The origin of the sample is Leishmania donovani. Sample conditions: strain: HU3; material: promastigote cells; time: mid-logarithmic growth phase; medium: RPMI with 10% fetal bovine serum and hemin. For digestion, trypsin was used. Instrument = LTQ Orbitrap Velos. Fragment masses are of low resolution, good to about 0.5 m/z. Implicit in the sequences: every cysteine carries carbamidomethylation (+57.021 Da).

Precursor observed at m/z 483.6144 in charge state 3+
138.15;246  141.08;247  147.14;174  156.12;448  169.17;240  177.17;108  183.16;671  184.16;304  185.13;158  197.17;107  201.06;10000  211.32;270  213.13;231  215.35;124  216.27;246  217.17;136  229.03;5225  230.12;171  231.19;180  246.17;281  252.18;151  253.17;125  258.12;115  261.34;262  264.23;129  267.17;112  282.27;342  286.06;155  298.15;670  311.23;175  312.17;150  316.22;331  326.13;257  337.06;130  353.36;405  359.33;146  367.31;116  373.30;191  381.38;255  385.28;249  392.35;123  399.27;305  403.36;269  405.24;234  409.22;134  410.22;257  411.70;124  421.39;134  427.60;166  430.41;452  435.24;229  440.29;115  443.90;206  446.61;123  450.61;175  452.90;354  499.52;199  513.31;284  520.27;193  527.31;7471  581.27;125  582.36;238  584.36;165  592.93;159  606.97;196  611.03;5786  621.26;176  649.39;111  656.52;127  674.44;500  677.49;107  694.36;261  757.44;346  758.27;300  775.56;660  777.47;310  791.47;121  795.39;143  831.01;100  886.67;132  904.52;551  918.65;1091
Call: DLSSKPFFPALVK (prob. 99%)
Modifications: none
Formula: C70H109N15O18
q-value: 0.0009
Residues whose order the peaks leave open: D1-L2, P6-F7, A10-L11, V12-K13
Interpreted peaks: {"201.06": "a2", "229.03": "b2", "246.17": "y2", "298.15": "b3-H2O", "316.22": "b3", "385.28": "b4-H2O", "403.36": "b4", "430.41": "y4", "513.31": "b5-H2O", "527.31": "y5", "611.03": "y11^2+", "674.44": "y6", "757.44": "b7-H2O", "775.56": "b7", "904.52": "b8-H2O", "918.65": "y8"}